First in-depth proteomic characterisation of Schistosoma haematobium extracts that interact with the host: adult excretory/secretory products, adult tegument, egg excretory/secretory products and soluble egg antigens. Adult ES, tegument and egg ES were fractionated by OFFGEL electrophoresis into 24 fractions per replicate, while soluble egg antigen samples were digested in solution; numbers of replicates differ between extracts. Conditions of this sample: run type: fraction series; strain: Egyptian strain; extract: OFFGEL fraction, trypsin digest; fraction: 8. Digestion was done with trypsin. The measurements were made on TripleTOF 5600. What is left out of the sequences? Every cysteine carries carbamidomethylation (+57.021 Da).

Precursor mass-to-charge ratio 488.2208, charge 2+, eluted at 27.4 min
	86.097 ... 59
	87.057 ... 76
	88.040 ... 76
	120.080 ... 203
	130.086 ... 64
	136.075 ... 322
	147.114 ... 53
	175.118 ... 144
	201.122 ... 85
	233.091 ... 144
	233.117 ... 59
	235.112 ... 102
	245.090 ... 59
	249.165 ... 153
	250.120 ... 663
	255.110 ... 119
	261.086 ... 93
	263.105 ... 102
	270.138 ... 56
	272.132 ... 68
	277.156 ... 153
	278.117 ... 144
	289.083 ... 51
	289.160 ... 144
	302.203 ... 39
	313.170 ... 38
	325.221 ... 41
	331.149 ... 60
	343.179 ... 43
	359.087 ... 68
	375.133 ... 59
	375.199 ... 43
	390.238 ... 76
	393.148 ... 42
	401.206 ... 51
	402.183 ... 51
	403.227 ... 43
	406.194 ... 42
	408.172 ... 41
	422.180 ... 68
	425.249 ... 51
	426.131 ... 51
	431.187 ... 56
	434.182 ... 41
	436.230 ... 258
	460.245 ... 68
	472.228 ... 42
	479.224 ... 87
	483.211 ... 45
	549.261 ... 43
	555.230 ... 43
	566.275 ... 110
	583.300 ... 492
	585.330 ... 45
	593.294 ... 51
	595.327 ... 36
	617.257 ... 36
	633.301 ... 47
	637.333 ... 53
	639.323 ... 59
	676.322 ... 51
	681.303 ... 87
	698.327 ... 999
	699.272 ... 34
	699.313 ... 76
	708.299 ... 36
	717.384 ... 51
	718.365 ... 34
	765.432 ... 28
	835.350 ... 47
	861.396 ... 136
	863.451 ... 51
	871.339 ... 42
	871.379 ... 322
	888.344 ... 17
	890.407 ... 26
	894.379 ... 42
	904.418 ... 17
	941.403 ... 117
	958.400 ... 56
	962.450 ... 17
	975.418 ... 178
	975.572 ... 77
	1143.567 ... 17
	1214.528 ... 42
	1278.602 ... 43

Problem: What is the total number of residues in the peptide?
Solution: 7 residues.

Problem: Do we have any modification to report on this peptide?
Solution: Nope.

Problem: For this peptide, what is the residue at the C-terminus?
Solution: Residue: arginine (R).

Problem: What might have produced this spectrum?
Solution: NYDFFNR
ID confidence: 99%

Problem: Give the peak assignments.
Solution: 175.118 is y1, 289.160 is y2, 436.230 is y3, 583.300 is y4, 698.327 is y5, 861.396 is y6, 278.117 is b2, 393.148 is b3, 272.132 is y2-NH3, 566.275 is y4-NH3, 681.303 is y5-NH3, 261.086 is b2-NH3, 375.133 is b3-H2O, 250.120 is a2, 263.105 is DF internal, 88.040 is Imm-D, 120.080 is Imm-F, 136.075 is Imm-Y

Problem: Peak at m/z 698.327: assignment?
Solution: m/z: 698.327 | Ion: y5 | Description: the last 5 residues (DFFNR), charge 1+

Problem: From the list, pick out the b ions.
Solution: b2 and b3.

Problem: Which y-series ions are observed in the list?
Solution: y1, y2, y3, y4, y5 and y6.

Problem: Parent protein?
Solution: GLIPR1-like protein 1 (MS3_05552, A0A094ZSQ1), residues 141 to 147; it is shared, with other genes numbering 1.